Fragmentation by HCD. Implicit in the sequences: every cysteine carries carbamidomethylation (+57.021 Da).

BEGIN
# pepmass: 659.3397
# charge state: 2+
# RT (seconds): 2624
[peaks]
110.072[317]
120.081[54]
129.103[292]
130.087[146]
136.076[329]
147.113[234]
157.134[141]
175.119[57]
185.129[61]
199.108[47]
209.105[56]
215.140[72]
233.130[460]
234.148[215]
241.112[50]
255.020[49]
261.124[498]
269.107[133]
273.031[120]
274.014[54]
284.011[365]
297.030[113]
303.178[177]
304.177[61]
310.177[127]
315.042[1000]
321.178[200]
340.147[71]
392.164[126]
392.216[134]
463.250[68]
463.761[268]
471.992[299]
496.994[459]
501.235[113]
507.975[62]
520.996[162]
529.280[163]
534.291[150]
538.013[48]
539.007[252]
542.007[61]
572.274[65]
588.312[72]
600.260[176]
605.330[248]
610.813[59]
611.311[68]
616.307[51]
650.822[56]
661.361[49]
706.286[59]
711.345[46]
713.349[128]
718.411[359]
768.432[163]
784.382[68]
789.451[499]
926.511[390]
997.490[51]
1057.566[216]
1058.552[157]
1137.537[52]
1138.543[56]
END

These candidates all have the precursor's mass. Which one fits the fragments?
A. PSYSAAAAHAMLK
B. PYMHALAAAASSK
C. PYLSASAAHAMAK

It's B: PYMHALAAAASSK. Count the b and y ions that match: 2 for A, 20 for B and 5 for C.

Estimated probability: 99%
Annotated peaks: 110.072 is imm. H; 129.103 is y1-18; 130.087 is y1-17; 136.076 is imm. Y; 147.113 is y1; 157.134 is internal AL-28; 185.129 is internal AL; 209.105 is internal HA; 233.130 is a2; 234.148 is y2; 241.112 is internal MH-28; 261.124 is b2; 269.107 is internal MH; 321.178 is y3; 340.147 is internal MHA; 392.164 is b3; 392.216 is y4; 463.250 is y5; 463.761 is y10^2; 529.280 is y11^2; 534.291 is y6; 600.260 is b5; 605.330 is y7; 610.813 is y12^2; 611.311 is y12^2+i; 650.822 is parent-17^2; 713.349 is b6; 718.411 is y8; 784.382 is b7; 789.451 is y9; 926.511 is y10; 997.490 is b10; 1057.566 is y11